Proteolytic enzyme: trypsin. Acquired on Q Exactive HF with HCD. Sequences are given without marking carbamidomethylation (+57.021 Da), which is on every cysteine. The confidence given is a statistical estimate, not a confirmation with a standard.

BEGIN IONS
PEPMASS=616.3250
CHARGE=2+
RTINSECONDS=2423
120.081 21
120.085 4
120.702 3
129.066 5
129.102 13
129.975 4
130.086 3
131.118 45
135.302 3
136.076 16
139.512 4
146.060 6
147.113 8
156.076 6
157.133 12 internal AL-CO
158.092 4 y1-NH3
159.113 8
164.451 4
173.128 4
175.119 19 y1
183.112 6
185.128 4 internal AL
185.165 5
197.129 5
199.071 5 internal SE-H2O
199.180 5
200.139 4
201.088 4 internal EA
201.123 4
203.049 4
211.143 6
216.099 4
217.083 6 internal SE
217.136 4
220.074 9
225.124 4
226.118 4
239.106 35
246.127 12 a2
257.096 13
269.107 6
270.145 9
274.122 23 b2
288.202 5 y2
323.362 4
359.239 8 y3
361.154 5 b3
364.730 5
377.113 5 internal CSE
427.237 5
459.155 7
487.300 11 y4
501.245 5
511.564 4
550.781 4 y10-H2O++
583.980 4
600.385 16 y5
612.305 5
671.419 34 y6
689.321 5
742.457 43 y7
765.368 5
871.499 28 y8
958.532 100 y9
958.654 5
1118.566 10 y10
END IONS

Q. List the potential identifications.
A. LCSEAALQAIR
Probability: 99%